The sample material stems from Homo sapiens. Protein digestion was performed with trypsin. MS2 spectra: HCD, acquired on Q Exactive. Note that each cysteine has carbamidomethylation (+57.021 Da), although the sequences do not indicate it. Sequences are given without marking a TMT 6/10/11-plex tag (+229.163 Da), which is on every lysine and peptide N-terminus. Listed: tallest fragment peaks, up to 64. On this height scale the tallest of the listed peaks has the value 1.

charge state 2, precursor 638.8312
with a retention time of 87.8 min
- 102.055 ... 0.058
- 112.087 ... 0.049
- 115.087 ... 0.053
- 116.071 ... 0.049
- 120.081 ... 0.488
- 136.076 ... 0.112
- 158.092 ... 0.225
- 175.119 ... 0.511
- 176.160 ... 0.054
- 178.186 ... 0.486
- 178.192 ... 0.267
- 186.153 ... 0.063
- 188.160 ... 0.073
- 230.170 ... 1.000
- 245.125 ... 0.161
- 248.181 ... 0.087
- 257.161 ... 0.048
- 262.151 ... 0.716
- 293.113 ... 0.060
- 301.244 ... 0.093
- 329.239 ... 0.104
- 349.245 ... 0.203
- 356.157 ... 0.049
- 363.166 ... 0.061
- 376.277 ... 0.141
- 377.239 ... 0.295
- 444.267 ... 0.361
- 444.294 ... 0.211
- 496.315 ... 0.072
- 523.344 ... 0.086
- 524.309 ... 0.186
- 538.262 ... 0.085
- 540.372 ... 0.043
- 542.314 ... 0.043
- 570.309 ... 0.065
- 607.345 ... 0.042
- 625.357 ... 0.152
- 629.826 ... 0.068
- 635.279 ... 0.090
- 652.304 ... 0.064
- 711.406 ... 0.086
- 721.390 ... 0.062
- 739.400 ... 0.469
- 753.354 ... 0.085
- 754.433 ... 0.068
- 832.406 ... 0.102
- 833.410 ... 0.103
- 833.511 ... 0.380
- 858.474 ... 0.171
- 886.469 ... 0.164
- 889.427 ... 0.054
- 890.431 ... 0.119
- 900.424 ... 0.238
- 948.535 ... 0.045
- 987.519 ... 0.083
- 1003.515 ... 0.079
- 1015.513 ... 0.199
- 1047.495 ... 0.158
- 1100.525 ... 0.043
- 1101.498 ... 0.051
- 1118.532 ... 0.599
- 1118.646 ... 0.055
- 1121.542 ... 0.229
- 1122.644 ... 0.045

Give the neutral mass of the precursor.
The neutral mass is 1275.648 Da, from (m/z − 1.00728) × 2.

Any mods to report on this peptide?
Nope.

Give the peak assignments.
{"175.119": "y1 +R", "262.151": "y2 +S", "538.262": "y4 +FE", "652.304": "y5 +N", "753.354": "y6 +T", "900.424": "y7 +F", "377.239": "b1 +F", "524.309": "b2 +F", "625.357": "b3 +T", "739.400": "b4 +N", "886.469": "b5 +F", "1015.513": "b6 +E", "158.092": "y1-NH3", "245.125": "y2-NH3", "635.279": "y5-NH3", "607.345": "b3-H2O", "721.390": "b4-H2O", "349.245": "a1", "496.315": "a2", "711.406": "a4", "858.474": "a5", "987.519": "a6", "629.826": "precursor-H2O^2", "363.166": "internal FTN", "102.055": "immonium E", "112.087": "immonium R-NH3", "120.081": "immonium F", "230.170": "intact tag"}

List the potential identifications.
1. FFTNFESR 99%